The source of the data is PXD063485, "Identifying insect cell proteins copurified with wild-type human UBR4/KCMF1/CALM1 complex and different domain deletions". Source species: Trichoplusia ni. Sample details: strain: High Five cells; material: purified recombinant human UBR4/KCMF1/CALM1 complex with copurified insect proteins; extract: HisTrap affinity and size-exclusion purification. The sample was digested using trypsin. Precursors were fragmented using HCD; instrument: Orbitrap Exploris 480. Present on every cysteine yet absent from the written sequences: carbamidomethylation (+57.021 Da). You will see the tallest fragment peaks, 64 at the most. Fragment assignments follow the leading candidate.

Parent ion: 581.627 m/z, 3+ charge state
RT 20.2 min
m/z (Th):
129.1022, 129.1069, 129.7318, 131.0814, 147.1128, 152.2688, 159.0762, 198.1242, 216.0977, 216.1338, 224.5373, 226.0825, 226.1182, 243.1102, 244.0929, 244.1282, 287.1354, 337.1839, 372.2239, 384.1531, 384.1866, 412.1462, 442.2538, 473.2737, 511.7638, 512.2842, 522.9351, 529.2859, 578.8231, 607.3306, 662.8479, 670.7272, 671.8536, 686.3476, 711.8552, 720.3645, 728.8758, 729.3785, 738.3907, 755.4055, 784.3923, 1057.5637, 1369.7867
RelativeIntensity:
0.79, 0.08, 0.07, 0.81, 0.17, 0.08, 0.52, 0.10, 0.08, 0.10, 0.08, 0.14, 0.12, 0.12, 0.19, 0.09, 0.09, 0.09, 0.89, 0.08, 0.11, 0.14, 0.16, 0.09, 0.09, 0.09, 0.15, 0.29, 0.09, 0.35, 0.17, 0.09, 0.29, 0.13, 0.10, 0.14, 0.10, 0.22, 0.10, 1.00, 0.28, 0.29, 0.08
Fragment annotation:
* 147.1128 = y1 +K
* 372.2239 = y3 +PQ
* 473.2737 = y4 +T
* 755.4055 = y7 +PNA
* 442.2538 = y8^2+ +K
* 1057.5637 = y10 +SS
* 529.2859 = y10^2+
* 578.8231 = y11^2+ +V
* 607.3306 = y12^2+ +G
* 671.8536 = y13^2+ +E
* 728.8758 = y14^2+ +N
* 159.0762 = b2 +SA
* 287.1354 = b3 +Q
* 129.1022 = y1-H2O
* 662.8479 = y13-H2O^2+
* 720.3645 = y14-NH3^2+
* 784.3923 = y15-NH3^2+
* 384.1531 = b4-NH3
* 131.0814 = a2
* 198.1242 = int PQ-CO
* 216.0977 = int NE-CO
* 216.1338 = int SK
* 226.0825 = int NE-H2O
* 226.1182 = int PQ
* 243.1102 = int QN
* 244.0929 = int NE
* 244.1282 = int GVS
* 384.1866 = int PNAT
ID: SAQNEGVSSKPNATPQK, probability 0.99
Matched intensity: 83%; Bond coverage: 11 of 16; From protein: Nucleosome-remodeling factor subunit NURF301 isoform X1 (LOC113508019, A0A7E5X274); Position in protein: 1621-1637; Taxon: Trichoplusia ni